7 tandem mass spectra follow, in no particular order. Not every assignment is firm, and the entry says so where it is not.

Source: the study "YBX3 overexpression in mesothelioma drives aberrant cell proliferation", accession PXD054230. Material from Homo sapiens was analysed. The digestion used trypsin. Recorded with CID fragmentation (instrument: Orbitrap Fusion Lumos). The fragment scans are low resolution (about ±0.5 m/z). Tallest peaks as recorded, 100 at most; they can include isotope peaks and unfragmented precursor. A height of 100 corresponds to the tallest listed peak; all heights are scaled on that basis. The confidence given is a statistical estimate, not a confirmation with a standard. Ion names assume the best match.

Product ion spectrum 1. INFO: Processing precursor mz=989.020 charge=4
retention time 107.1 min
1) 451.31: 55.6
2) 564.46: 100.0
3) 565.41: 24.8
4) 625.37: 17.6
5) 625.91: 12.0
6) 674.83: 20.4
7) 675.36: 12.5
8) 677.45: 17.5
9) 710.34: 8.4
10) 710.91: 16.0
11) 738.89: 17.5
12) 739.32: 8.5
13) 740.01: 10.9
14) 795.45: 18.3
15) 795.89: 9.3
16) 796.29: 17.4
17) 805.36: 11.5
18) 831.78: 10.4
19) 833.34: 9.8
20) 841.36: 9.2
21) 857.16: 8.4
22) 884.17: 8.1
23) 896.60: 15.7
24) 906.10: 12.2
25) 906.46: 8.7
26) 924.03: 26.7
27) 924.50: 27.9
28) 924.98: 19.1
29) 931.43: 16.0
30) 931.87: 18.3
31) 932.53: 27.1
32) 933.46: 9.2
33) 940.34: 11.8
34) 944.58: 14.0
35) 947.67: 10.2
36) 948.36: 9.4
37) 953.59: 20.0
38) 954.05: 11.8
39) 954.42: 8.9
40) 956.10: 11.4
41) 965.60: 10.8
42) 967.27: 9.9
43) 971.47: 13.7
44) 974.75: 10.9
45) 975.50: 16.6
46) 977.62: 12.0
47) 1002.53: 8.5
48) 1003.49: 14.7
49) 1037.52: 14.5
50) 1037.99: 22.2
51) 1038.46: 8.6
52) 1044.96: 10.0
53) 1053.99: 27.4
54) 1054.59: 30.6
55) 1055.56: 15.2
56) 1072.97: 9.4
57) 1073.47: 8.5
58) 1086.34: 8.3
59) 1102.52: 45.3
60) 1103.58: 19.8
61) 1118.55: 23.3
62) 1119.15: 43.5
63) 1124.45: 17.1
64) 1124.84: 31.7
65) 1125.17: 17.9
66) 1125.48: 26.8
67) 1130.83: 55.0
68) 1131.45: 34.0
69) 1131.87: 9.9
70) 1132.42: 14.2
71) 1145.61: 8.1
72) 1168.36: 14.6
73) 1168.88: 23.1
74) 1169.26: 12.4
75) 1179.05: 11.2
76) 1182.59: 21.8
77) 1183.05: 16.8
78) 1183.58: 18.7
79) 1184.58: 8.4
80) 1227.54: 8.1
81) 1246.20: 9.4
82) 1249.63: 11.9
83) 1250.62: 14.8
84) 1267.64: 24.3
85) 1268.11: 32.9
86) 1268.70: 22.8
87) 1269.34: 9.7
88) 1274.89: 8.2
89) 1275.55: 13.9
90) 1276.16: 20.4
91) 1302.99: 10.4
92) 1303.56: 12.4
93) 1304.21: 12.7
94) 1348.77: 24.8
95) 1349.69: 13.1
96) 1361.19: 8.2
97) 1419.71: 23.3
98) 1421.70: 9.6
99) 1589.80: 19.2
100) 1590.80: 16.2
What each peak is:
451.31  y1
564.46  y2
677.45  y3
977.62  y6
1053.99  y17(2+)
1118.55  y18(2+)
1182.59  y19(2+)
1268.11  y21(2+)
833.34  b6
932.53  b7
1102.52  b9
1249.63  b10
1348.77  b11
1419.71  b12
1589.80  b14
924.03  b16(2+)
971.47  b8-18
1303.56  b24(2+) or y22(2+)
565.41  y2 isotope
933.46  b7 isotope
1103.58  b9 isotope
1349.69  b11 isotope
1590.80  b14 isotope
Candidate sequences:
1. [TMTpro]-LAGGN[Deamidated]DVGIFVAGIQEGTSAEQEGLQEGDQILK[TMTpro] | highly likely
Neutral mass: 3952.051 Da

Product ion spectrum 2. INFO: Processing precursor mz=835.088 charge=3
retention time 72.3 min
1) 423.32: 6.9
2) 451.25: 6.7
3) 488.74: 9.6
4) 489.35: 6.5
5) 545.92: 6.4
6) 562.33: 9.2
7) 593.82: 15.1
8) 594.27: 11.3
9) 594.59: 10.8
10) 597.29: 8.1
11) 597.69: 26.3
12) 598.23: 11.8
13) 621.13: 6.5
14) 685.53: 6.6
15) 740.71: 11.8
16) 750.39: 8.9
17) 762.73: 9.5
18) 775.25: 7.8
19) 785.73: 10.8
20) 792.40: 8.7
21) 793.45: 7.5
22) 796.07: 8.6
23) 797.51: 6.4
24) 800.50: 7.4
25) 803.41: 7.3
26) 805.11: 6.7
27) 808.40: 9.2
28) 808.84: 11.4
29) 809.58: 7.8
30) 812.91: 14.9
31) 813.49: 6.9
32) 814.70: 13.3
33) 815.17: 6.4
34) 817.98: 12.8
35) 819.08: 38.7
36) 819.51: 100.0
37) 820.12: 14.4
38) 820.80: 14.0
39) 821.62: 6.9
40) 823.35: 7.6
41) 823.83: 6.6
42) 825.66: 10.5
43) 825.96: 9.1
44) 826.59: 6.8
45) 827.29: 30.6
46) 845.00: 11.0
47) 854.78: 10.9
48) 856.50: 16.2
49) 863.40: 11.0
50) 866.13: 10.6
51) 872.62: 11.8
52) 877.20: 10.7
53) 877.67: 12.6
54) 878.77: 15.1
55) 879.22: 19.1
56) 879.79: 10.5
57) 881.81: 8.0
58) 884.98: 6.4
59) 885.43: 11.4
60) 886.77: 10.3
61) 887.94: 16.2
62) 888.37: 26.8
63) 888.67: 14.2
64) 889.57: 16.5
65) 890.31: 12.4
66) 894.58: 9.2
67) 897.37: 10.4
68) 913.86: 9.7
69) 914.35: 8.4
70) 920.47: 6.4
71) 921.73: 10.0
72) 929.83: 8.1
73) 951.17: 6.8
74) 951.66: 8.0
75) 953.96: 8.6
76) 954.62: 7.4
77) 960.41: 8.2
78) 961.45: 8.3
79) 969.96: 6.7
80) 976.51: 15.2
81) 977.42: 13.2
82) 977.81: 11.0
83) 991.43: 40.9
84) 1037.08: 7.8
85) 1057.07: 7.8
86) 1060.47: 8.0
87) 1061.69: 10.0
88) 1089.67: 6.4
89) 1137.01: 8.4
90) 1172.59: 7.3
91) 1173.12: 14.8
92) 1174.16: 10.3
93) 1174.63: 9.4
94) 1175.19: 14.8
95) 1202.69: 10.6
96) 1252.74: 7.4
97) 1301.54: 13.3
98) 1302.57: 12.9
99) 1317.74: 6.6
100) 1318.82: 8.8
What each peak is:
562.33  y5
593.82  y11(2+)
1301.54  y12
877.67  y16(2+)
750.39  b4
863.40  b5
1089.67  b7
1202.69  b8
1317.74  b9
1037.08  b16(2+)
976.51  b6 or y18(2+)
1302.57  y12 isotope
Candidate sequences:
1. [TMTpro]-C[Carbamidomethyl]SPTLLLLN[Deamidated]GQAAC[Carbamidomethyl]HMAQGR | about even
Neutral mass: 2502.242 Da

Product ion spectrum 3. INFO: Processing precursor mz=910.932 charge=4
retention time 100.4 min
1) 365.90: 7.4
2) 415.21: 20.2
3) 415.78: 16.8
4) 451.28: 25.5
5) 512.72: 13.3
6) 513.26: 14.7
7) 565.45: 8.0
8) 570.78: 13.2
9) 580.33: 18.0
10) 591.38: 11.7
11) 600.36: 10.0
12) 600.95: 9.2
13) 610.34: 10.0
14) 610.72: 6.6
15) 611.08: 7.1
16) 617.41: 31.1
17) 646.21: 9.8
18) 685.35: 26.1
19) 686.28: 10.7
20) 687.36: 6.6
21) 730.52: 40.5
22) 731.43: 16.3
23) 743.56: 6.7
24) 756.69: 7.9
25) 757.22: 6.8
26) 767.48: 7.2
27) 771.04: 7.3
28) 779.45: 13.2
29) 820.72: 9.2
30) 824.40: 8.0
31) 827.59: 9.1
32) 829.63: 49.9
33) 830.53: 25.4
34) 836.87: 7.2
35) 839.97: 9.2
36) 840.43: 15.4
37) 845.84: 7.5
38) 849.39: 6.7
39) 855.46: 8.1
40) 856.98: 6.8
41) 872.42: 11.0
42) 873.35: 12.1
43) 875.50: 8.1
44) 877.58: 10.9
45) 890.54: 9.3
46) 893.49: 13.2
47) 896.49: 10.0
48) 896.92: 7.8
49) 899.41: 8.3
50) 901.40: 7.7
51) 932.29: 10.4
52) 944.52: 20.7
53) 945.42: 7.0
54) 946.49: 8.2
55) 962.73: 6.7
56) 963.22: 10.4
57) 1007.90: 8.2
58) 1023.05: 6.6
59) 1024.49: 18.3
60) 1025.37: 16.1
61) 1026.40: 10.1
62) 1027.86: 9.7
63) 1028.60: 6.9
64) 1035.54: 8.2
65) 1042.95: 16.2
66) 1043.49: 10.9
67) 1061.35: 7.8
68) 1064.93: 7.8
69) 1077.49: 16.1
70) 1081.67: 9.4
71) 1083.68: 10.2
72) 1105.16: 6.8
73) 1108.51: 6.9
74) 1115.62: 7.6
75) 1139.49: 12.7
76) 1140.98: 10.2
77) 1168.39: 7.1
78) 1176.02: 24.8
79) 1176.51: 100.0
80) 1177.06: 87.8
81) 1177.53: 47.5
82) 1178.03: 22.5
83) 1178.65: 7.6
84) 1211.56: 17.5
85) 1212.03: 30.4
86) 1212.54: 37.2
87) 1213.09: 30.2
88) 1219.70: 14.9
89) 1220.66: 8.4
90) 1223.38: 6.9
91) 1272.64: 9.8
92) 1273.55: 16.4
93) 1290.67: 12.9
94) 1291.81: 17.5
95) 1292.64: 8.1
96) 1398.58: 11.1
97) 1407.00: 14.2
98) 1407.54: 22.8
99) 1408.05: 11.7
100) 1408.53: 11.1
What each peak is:
685.35  y6
1024.49  y9
512.72  y9(2+)
1139.49  y10
962.73  y16(2+)
1176.51  y20(2+)
1212.03  y21(2+)
1291.81  y22(2+)
617.41  b4
730.52  b5
829.63  b6
944.52  b7
1219.70  b9
1290.67  b10
1272.64  b10-18
686.28  y6 isotope
731.43  b5 isotope
830.53  b6 isotope
945.42  b7 isotope
1220.66  b9 isotope
Candidate sequences:
1. [TMTpro]-ALGALVDN[Deamidated]C[Carbamidomethyl]APGLC[Carbamidomethyl]PDWEAWDPNQPVENAR | more likely than not
Neutral mass: 3639.699 Da

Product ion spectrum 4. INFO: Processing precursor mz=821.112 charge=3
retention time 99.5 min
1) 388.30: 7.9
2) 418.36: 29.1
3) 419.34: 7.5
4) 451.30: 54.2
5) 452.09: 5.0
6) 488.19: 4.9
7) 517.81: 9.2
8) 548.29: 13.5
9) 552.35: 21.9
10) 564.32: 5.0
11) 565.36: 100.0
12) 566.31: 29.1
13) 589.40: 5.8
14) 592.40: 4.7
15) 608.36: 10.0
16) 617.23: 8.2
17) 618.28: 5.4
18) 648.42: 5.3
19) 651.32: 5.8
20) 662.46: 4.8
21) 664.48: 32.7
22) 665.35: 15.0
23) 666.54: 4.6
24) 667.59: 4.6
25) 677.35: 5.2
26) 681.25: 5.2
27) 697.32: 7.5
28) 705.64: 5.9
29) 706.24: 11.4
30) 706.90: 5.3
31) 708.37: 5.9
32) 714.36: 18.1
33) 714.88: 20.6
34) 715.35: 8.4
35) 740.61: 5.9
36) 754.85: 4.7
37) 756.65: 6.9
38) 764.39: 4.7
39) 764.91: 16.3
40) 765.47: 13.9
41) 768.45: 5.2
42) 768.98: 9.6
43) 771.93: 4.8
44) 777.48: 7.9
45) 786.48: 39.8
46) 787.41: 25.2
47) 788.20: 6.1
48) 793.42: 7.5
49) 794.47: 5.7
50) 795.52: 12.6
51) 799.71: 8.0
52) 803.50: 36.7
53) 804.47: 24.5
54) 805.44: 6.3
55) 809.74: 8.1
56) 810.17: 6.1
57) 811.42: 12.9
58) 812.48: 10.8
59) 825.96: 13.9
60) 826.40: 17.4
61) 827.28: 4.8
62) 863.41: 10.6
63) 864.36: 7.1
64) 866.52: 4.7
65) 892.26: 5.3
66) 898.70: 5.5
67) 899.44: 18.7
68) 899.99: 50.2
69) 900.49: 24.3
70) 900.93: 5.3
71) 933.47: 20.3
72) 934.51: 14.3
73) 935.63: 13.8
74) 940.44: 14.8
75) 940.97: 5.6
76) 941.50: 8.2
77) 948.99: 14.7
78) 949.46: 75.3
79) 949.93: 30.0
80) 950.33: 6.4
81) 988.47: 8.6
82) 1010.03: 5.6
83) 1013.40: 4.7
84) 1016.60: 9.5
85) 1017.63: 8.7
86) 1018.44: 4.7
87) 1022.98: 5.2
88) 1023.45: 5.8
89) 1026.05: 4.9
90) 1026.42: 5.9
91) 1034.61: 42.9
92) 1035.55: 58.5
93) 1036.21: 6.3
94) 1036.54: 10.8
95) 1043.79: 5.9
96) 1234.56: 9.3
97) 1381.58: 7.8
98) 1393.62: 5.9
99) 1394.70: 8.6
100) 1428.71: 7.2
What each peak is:
451.30  y1
565.36  y2
664.48  y3
811.42  y4
608.36  y7(2+)
714.36  y9(2+)
764.91  y10(2+)
418.36  b1
786.48  b5
933.47  b6
1034.61  b7
517.81  b7(2+)
826.40  b12(2+)
899.44  b13(2+)
949.46  b14(2+)
768.45  b5-18
1016.60  b7-18
419.34  b1 isotope
665.35  y3 isotope
787.41  b5 isotope
934.51  b6 isotope
Candidate sequences:
1. [TMTpro]-LPN[Deamidated]GVFTPDFQEFVNK[TMTpro] | highly likely
Neutral mass: 2460.314 Da

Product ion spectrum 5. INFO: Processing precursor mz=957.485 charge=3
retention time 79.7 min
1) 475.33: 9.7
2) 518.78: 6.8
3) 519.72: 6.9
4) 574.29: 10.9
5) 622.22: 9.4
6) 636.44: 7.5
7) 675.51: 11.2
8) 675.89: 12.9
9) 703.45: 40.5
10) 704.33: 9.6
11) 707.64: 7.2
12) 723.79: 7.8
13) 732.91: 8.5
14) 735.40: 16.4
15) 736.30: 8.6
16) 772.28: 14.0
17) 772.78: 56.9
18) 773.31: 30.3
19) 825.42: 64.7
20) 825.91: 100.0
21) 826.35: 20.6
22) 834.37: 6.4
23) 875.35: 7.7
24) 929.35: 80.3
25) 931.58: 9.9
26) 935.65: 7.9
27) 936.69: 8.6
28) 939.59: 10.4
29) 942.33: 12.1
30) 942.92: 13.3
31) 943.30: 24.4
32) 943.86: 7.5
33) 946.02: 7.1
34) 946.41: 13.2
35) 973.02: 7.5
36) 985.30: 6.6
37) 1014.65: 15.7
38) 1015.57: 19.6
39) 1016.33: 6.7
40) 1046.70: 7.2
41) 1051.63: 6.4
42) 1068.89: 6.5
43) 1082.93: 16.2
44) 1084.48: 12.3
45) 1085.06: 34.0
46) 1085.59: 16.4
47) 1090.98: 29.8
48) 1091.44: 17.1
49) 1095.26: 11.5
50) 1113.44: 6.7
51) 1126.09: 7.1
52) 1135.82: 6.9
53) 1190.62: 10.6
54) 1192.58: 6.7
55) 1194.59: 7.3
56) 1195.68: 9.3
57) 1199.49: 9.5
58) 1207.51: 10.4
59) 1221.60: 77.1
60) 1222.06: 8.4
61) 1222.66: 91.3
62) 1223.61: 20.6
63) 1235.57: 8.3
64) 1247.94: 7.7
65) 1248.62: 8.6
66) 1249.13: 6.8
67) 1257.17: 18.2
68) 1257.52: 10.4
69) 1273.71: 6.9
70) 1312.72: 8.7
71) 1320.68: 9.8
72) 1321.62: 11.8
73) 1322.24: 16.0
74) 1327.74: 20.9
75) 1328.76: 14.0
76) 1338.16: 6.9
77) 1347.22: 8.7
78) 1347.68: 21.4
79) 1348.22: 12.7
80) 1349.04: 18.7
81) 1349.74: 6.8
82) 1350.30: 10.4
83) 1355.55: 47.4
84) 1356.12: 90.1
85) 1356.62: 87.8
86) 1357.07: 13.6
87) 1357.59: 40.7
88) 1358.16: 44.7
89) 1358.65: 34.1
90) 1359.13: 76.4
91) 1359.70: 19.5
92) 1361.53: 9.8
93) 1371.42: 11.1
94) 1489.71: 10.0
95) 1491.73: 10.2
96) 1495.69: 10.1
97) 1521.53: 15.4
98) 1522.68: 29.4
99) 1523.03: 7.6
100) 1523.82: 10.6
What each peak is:
735.40  y6
834.37  y7
1221.60  y11
772.78  y14(2+)
929.35  y17(2+)
1084.48  y20(2+)
475.33  b2
574.29  b3
703.45  b4
1014.65  b7
1327.74  b10
825.91  b13(2+)
704.33  b4 isotope
736.30  y6 isotope
1328.76  b10 isotope
Candidate sequences:
1. [TMTpro]-GLVEPVDVVDNADGTQTVNYVPSR with a sodium ion in place of a proton (+21.982 Da) (unlocalised) | about even
Neutral mass: 2869.433 Da

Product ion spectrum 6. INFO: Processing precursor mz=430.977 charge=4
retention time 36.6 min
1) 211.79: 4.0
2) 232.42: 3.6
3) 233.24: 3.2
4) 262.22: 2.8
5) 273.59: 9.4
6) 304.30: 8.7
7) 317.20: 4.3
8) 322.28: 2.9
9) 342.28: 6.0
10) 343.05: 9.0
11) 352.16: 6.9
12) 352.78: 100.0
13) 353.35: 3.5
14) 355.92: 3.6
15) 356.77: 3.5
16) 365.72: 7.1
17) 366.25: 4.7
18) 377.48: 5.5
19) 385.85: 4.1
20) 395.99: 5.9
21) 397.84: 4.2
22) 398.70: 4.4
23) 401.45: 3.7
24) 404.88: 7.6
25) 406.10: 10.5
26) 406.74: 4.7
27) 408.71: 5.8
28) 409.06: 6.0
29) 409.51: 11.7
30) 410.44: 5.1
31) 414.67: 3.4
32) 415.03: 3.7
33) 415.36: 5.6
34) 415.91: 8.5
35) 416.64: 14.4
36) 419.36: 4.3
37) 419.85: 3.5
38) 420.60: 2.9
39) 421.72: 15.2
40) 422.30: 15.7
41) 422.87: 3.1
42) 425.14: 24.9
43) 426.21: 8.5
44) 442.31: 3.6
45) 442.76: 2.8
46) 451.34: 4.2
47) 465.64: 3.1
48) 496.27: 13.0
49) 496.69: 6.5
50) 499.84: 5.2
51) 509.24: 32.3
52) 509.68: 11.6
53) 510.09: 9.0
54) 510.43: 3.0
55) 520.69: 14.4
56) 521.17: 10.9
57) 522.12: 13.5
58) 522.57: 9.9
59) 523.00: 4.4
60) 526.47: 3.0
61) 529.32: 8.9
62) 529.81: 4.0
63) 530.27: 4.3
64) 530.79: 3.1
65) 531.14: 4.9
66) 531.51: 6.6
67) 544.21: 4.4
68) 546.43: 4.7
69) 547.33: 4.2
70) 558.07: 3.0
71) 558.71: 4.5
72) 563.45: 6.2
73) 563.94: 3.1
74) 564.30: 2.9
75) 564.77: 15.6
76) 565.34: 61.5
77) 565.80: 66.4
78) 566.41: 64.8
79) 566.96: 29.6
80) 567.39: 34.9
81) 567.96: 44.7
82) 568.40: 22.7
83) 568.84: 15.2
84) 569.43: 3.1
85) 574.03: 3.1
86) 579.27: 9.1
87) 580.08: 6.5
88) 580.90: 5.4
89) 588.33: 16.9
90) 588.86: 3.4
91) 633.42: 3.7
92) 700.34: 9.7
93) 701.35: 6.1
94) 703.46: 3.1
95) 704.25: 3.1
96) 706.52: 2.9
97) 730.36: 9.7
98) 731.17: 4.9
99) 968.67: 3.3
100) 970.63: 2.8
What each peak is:
262.22  y2
273.59  y4(2+)
633.42  y5
509.24  y9(2+)
352.78  b3(2+)
496.27  b6(2+)
588.33  b8(2+)
529.32  y4-17
579.27  b8-18(2+)
730.36  y6 or b10(2+)
Candidate sequences:
1. [TMTpro]-QRN[Deamidated]GVMPSHFSR | more likely than not
Neutral mass: 1719.879 Da

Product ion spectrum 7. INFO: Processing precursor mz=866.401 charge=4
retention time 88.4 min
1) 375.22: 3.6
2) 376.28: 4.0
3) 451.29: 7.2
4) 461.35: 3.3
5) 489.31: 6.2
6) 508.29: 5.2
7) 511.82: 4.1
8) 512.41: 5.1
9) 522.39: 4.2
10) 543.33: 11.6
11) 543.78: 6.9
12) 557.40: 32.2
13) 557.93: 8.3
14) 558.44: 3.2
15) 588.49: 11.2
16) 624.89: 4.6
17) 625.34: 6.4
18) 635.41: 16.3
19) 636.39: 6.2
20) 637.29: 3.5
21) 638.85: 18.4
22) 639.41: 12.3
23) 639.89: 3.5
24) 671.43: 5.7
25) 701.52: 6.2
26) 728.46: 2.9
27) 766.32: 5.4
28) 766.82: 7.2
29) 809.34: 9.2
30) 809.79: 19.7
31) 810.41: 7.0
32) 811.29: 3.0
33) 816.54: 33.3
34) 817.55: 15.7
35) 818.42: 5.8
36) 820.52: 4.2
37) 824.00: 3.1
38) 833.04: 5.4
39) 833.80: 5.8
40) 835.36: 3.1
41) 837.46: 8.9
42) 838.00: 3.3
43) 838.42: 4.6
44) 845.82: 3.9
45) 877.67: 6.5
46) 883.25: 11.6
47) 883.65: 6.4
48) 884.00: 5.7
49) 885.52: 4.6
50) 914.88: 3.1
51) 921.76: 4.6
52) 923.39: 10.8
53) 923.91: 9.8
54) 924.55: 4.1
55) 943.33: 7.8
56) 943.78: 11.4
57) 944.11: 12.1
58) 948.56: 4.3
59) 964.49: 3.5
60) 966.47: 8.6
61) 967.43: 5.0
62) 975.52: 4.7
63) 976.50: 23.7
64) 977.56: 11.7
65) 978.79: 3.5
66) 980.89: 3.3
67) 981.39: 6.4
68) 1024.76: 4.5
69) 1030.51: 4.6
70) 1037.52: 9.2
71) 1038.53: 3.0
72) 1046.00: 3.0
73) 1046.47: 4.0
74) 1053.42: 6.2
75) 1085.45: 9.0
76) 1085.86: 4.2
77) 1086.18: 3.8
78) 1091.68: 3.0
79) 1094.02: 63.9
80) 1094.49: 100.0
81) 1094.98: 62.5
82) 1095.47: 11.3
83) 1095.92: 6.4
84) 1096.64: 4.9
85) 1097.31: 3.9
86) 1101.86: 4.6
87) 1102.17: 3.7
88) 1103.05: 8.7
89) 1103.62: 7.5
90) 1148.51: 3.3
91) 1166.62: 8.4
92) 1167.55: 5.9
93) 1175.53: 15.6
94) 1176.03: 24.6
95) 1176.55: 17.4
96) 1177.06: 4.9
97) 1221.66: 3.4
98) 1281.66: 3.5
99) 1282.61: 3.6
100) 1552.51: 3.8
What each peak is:
375.22  y3
522.39  y4
635.41  y5
837.46  y7
966.47  y8
1037.52  y9
1166.62  y10
1281.66  y11
980.89  y17(2+)
1094.02  y19(2+)
1175.53  y20(2+)
883.25  y22(3+)
376.28  b1
489.31  b2
588.49  b3
701.52  b4
816.54  b5
976.50  b6
557.40  b7(2+)
638.85  b8(2+)
1091.68  b16(2+)
461.35  a2
809.34  y14(2+) or b11(2+)
923.39  y16(2+) or b13(2+)
1085.45  y19-17(2+) or y19-18(2+)
636.39  y5 isotope
817.55  b5 isotope
967.43  y8 isotope
977.56  b6 isotope
1038.53  y9 isotope
1167.55  y10 isotope
1282.61  y11 isotope
Candidate sequences:
1. [TMTpro]-ALVLDC[Carbamidomethyl]HYPEDEVGQEDEAESDIFSIR plus a sodium ion in place of a proton (+21.982 Da), site not determined | highly likely
Neutral mass: 3461.575 Da